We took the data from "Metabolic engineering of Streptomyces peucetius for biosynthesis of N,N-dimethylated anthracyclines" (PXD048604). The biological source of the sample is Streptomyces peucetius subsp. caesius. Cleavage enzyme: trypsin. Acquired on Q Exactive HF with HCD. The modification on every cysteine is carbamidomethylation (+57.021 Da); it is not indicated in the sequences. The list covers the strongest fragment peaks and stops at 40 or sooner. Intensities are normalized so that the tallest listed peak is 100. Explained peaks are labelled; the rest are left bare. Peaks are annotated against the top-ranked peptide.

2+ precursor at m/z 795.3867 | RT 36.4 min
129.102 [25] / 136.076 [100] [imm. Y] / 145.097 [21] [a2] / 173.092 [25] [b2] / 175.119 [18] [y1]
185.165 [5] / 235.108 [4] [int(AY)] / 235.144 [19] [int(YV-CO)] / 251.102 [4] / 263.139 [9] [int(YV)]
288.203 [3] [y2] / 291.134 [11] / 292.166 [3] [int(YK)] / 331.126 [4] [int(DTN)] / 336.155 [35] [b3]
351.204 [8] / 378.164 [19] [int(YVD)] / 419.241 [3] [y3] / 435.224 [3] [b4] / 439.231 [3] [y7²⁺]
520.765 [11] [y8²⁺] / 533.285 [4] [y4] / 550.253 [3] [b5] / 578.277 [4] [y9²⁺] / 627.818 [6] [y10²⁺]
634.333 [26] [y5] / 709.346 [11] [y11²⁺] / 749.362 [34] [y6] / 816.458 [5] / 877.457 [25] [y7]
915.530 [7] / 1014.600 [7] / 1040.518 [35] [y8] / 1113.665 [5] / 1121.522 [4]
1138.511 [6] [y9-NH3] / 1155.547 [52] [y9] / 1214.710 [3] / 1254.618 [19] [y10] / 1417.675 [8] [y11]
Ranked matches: {"TAYVDYKDTNMLR": "99%"}
PTMs: none
Calculated monoisotopic mass: 1588.7555 Da
Precursor mass error: +2.1 ppm
Bonds covered: 11 of 12
Protein: Small ribosomal subunit protein bS18 (rpsR, A0ABY6I8E0)
Protein's organism: Streptomyces peucetius
Observed mass: 1588.759 Da
Order taken from the database: T1-A2